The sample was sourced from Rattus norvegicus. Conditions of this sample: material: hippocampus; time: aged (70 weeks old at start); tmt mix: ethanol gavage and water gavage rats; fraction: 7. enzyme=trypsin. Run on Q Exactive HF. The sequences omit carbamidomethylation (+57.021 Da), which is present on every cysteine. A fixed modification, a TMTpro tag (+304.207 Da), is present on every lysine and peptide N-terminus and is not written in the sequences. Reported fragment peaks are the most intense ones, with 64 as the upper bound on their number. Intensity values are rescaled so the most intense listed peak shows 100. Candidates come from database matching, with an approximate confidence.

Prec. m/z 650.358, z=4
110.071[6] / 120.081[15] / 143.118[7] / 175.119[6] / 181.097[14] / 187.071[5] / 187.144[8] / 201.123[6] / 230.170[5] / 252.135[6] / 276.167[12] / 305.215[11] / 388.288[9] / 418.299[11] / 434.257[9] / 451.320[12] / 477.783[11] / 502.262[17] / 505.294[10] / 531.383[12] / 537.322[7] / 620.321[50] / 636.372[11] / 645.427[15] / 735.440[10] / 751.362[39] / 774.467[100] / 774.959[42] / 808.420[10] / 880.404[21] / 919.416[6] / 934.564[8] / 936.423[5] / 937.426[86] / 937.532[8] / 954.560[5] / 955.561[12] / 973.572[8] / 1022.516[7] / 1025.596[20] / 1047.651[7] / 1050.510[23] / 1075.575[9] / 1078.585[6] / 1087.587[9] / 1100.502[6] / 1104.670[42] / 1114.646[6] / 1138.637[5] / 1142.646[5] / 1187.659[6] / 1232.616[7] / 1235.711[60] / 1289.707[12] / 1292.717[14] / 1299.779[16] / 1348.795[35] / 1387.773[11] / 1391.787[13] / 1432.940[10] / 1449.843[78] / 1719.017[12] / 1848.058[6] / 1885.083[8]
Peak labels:
175.12 y1+
276.17 y2+
502.26 y4+
934.56 y5+
1047.65 y6+
1104.67 y7+
1235.71 y8+
1348.80 y9+
1449.84 y10+
774.96 y11++
1719.02 y13+
1848.06 y14+
434.26 b1+
505.29 b2+
620.32 b3+
751.36 b4+
880.40 b5+
937.43 b6+
1050.51 b7+
919.42 b6-H2O+
1232.62 b9-H2O+
1022.52 a7+
187.07 internal-AN(deam)
201.12 internal-VT
305.22 whole tag
First choice: EAN(deam)MEGIVTIMGLKPETR
P(correct): 0.99
Could also be: nothing close
Intensity explained: 57%
Backbone bonds with an ion: 16 of 17
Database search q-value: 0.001
Protein's organism: Rattus norvegicus
Neutral mass: 2597.403 Da